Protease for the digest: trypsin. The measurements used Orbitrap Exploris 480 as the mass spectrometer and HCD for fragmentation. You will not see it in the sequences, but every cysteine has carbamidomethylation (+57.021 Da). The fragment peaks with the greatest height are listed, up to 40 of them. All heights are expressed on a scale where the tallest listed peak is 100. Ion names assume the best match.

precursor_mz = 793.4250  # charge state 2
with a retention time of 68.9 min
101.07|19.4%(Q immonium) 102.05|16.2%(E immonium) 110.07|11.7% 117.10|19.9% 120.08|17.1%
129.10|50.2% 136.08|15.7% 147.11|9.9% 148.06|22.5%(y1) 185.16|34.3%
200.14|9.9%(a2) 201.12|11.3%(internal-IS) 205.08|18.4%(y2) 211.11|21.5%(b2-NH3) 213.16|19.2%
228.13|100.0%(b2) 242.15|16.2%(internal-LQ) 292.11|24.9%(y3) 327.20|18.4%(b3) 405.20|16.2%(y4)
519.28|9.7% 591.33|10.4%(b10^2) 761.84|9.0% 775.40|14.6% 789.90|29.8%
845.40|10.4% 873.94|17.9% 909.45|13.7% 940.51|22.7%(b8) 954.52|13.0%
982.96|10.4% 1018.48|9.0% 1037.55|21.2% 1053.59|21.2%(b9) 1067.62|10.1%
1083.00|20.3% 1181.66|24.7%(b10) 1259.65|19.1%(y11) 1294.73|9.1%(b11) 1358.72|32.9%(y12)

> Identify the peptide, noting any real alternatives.
- VQVEENKILQISGE | 99%